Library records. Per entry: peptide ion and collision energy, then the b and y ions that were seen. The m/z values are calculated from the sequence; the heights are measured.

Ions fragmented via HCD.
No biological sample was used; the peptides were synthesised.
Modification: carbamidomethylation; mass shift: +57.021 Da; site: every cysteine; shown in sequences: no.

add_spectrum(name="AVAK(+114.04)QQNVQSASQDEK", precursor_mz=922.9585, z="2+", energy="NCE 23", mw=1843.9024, ms2=[(276.155,240,"y_2"),(391.182,110,"y_3"),(484.288,290,"b_4"),(519.241,100,"y_4"),(606.273,400,"y_5"),(612.346,280,"b_5"),(677.310,180,"y_6"),(740.405,190,"b_6"),(764.342,440,"y_7"),(802.387,549,"y_13^2"),(837.906,999,"y_14^2"),(849.906,150,"b_15^2"),(854.448,130,"b_7"),(887.440,70,"y_15^2"),(892.401,460,"y_8"),(953.516,380,"b_8"),(991.469,220,"y_9"),(1081.575,390,"b_9"),(1105.512,380,"y_10"),(1168.607,80,"b_10"),(1233.571,340,"y_11"),(1239.644,240,"b_11"),(1326.676,130,"b_12"),(1361.629,380,"y_12"),(1454.735,70,"b_13"),(1569.762,170,"b_14")])

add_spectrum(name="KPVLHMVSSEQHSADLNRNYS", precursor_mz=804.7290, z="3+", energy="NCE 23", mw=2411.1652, ms2=[(438.307,250,"b_4"),(588.773,500,"y_10^2"),(618.824,250,"b_11^2"),(652.803,500,"y_11^2"),(653.300,500,"y_5"),(687.353,749,"b_12^2"),(730.869,749,"b_13^2"),(766.384,999,"y_6"),(823.901,749,"b_15^2"),(853.890,250,"y_15^2"),(881.411,250,"y_7"),(919.410,250,"y_16^2"),(952.448,500,"y_8"),(987.940,999,"y_17^2"),(1039.480,749,"y_9"),(1044.482,500,"y_18^2"),(1094.016,500,"y_19^2"),(1108.582,500,"b_10"),(1142.542,250,"y_20^2")])

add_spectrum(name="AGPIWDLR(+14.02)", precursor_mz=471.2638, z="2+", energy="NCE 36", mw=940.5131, ms2=[(129.066,30,"b_2"),(189.135,110,"y_1"),(226.119,110,"b_3"),(302.219,999,"y_2"),(407.235,40,"y_6^2"),(417.246,150,"y_3"),(603.325,629,"y_4"),(716.409,290,"y_5"),(813.462,50,"y_6"),(870.483,20,"y_7")])

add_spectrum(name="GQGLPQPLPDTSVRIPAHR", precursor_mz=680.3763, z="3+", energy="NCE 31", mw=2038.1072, ms2=[(175.119,70,"y_1"),(186.087,120,"b_2"),(243.109,330,"b_3"),(356.193,50,"b_4"),(480.268,20,"y_4"),(518.804,90,"y_9^2"),(624.844,80,"y_11^2"),(729.912,579,"y_13^2"),(793.942,20,"y_14^2"),(842.468,999,"y_15^2"),(927.521,70,"y_17^2"),(1036.601,10,"y_9")])